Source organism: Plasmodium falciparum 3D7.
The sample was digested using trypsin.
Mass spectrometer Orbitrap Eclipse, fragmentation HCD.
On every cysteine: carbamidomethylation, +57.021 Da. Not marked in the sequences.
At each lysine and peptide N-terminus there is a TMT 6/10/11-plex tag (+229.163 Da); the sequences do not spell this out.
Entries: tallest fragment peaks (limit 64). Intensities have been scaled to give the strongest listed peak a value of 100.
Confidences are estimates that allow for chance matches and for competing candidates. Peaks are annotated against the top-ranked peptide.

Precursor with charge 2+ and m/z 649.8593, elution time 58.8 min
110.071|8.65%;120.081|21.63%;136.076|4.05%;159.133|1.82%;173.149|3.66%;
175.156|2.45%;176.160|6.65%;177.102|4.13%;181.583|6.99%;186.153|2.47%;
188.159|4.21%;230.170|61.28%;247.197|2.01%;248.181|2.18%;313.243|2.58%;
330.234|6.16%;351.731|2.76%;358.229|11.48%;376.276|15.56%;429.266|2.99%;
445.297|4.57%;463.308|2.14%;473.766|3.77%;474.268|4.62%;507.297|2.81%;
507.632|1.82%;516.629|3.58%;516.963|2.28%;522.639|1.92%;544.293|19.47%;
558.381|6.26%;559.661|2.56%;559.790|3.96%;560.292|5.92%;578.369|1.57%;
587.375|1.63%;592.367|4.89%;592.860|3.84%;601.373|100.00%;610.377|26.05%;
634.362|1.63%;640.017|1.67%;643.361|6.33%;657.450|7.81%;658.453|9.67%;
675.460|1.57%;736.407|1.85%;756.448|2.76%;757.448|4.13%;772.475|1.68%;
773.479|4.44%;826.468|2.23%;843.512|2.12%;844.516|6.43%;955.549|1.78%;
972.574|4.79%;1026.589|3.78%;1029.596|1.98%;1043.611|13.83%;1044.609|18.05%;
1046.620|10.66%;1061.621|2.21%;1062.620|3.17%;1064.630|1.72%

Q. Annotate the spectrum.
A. y1 +K (376.28); b1 +Q (358.23); b2 +A (429.27); b3 +D (544.29); b4 +V (643.36); b5 +L (756.45); y2-H3PO4 (445.30); y3-H3PO4 (558.38); y4-H3PO4 (657.45); y5-H3PO4 (772.48); y6-H3PO4 (843.51); a1 (330.23); whole tag (230.17)

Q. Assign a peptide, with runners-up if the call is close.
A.
#1 QADVLS(+79.97)K: confident

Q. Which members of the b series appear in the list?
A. b1, b2, b3, b4 and b5.